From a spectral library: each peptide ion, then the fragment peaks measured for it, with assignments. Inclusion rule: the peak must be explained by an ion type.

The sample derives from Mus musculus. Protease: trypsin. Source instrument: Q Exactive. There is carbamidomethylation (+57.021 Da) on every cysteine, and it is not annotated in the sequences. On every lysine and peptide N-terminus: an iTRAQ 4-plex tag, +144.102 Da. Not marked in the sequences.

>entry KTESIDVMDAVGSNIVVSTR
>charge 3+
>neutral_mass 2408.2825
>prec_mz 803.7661
#m/z;rel_int;ion
104.053;3;imm. M
145.108;5;intact tag
158.092;3;y1-NH3
175.119;14;y1
187.108;3;int. VS
247.075;4;int. MD
259.104;3;int. GSN
276.167;2;y2
315.166;2;int. SNI
318.112;2;int. MDA
324.202;6;b3++
346.172;3;y3-NH3
358.713;4;b4-H2O++
363.198;7;y3
367.718;12;b4++
372.188;5;int. GSNI
415.255;3;b5-H2O++
424.261;5;b5++
462.267;7;y4
472.769;3;b6-H2O++
481.774;100;b6++
531.308;16;b7++
561.337;9;y5
596.829;2;b8++
647.398;5;b3
654.342;26;b9++
674.420;4;y6
689.861;3;b10++
716.420;7;b4-H2O
734.431;6;b4
788.469;4;y7
829.505;3;b5-H2O
847.515;4;b5
875.495;8;y8
914.508;3;y9-H2O
932.517;36;y9
962.541;32;b6
1031.585;11;y10
1061.610;7;b7
1102.622;8;y11
1217.650;6;y12
1307.674;3;b9
1348.696;2;y13
Estimated confidence: confident, 99%

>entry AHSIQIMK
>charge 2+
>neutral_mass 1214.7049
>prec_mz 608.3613
#m/z;rel_int;ion
110.071;56;imm. H
145.108;100;intact tag
188.151;13;a1
216.146;13;b1
291.215;84;y1
329.181;13;int. SIQ
353.205;12;b2
422.227;10;b3-H2O
422.255;64;y2
440.237;16;b3
500.790;11;y7++
535.306;9;b4-H2O
599.352;21;p-H2O++
645.389;11;y4-H2O
646.372;23;y4-NH3
663.398;21;y4
681.380;19;b5
776.482;22;y5
863.515;39;y6
1000.572;16;y7
Estimated confidence: confident, 99%

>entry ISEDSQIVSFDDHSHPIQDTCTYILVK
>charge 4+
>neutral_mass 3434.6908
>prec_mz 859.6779
#m/z;rel_int;ion
101.071;8;imm. Q
110.071;22;imm. H
120.081;11;imm. F
136.076;23;imm. Y
145.109;51;intact tag
258.193;10;b1
291.215;100;y1
390.283;62;y2
454.229;8;int. PIQD
474.270;14;b3
503.368;53;y3
589.295;50;b4
616.451;27;y4
658.317;15;b5-H2O
676.327;20;b5
776.390;11;a6
779.516;11;y5
786.375;27;b6-H2O
804.386;73;b6
880.559;7;y6
917.470;28;b7
1016.539;9;b8
Estimated confidence: confident, 99%

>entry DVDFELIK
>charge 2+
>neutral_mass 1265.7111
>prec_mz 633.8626
#m/z;rel_int;ion
102.055;2;imm. E
120.081;5;imm. F
145.108;12;intact tag
260.136;16;b1
291.215;100;y1
331.209;2;a2
359.205;4;b2
392.144;3;int. DFE
404.299;14;y2
474.232;24;b3
517.383;8;y3
593.306;2;a4
621.302;5;b4
628.416;2;y4-H2O
646.426;5;y4
722.348;2;a5
750.343;14;b5
793.496;9;y5
863.427;6;b6
908.522;5;y6
1007.589;3;y7
Estimated confidence: confident, 99%